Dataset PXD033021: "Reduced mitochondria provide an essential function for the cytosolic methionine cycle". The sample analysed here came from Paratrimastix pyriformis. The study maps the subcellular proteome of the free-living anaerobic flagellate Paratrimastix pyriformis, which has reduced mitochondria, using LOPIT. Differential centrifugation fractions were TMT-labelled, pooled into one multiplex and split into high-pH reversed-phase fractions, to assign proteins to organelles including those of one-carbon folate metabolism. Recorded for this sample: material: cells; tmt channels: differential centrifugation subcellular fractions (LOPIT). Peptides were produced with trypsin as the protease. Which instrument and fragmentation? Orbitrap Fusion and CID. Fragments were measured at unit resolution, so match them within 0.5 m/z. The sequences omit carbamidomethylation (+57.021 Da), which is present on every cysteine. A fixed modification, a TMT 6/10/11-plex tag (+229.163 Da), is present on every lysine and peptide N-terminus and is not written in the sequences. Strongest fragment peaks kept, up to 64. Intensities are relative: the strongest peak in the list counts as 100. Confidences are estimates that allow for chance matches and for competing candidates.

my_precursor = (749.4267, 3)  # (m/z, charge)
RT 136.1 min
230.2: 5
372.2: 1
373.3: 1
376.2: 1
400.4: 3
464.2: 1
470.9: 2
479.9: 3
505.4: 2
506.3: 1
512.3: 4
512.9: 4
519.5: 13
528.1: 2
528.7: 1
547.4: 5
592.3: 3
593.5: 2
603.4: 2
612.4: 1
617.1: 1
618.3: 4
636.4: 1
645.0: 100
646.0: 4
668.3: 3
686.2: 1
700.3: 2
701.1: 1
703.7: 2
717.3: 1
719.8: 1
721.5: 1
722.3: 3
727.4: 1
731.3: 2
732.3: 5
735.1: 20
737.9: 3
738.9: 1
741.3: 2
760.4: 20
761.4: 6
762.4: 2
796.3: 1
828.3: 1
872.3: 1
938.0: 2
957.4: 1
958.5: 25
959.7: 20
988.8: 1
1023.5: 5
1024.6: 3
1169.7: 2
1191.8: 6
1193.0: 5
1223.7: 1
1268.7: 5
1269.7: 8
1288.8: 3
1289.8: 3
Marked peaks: 1023.5 y9; 512.3 y9²⁺; 1191.8 y11 +PA; 1288.8 y12 +P; 645.0 y12²⁺; 592.3 b4; 760.4 b6 +PA; 958.5 b8 +PT; 735.1 y14-H2O²⁺; 519.5 b9-H2O²⁺; 603.4 b11-H2O²⁺; 761.4 b6+i; 1024.6 y9+i; 1193.0 y11+i; 1289.8 y12+i
Possible sequences: {"GGFTPAPTPPAPPVLLMTPR": 0.90}
Mods: only the fixed ones | Monoisotopic mass: 2245.2496 Da | Intensity explained: 64% | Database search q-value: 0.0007 | Organism: Paratrimastix pyriformis | Measured neutral mass: 2245.258 Da | Order not fixed by the main ion series: G1-T4, P5-A6, P7-T8, P10-A11, P12-R20